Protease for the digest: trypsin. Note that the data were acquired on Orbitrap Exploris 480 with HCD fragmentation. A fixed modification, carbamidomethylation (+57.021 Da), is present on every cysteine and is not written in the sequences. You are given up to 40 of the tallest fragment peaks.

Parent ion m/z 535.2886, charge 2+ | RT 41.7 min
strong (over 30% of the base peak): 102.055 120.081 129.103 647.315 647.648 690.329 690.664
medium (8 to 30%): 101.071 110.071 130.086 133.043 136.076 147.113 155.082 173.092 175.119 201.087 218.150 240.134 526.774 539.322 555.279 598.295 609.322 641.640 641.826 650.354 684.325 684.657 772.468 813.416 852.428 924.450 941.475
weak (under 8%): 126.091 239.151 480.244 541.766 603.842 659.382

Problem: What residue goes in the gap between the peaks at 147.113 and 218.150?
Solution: A residue mass of 71.037, that of alanine (A), matches the observed gap of 71.037.

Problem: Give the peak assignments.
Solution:
  147.11 y(1) +K
  218.15 y(2) +A
  480.24 y(4) +FD
  650.35 y(6) +AV
  813.42 y(7) +Y
  941.48 y(8) +Q
  852.43 b(7)
  129.10 y(1)-H2O
  130.09 y(1)-NH3
  924.45 y(8)-NH3
  239.15 b(2)-H2O
  240.13 b(2)-NH3
  526.77 precursor-NH3(2+)
  101.07 imm. Q
  120.08 imm. F
  136.08 imm. Y

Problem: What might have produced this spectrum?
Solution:
  KQYAVFDAK, probability 0.99

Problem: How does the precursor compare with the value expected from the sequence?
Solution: m/z calculated: 535.2875. Resulting error: +2.1 ppm.

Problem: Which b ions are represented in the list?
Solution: b7.

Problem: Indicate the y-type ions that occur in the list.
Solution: y1, y2, y4, y6, y7 and y8.

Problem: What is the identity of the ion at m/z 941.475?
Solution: The m/z 941.475 peak is y(8), meaning the last 8 residues (QYAVFDAK), charge 1+.